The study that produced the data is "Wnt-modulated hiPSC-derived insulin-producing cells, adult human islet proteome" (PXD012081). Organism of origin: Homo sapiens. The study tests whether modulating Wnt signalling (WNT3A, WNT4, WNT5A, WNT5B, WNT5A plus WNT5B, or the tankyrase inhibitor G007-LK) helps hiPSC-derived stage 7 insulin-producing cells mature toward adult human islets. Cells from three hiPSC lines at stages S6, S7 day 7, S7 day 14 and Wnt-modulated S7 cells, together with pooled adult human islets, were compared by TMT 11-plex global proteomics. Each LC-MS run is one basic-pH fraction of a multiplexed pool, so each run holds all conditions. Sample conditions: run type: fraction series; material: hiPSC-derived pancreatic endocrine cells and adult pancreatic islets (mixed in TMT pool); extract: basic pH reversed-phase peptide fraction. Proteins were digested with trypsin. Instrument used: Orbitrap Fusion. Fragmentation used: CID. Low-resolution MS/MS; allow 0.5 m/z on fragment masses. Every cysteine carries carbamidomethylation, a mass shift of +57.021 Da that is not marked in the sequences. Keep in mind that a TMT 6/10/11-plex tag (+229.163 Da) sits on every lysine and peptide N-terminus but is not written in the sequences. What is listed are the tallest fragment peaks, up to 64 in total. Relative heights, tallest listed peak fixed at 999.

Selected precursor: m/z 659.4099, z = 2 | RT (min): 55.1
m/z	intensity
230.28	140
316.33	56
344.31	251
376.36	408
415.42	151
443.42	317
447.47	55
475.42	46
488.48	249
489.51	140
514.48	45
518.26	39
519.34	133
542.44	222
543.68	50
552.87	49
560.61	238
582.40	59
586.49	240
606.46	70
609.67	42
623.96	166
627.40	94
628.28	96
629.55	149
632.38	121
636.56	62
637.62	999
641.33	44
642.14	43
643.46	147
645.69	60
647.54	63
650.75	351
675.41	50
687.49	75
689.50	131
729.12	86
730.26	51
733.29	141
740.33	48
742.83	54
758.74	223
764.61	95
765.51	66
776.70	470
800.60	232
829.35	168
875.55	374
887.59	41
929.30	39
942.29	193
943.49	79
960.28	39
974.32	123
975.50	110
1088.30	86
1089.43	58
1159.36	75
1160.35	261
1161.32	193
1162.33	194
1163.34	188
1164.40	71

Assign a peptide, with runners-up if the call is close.
1) NVVSEALK, probability 99%

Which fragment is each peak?
- a1, 316.33
- b1, 344.31
- y1, 376.36
- a2, 415.42
- b2, 443.42
- a3, 514.48
- b3, 542.44
- y3, 560.61
- b4, 629.55
- parent-H2O++, 650.75
- y4, 689.50
- b5 or y5-H2O, 758.74
- y5, 776.70
- b6, 829.35
- y6, 875.55

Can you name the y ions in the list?
y1, y3, y4, y5 and y6.

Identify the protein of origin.
Glypican-2 (GPC2, Q8N158), residues 236 to 243.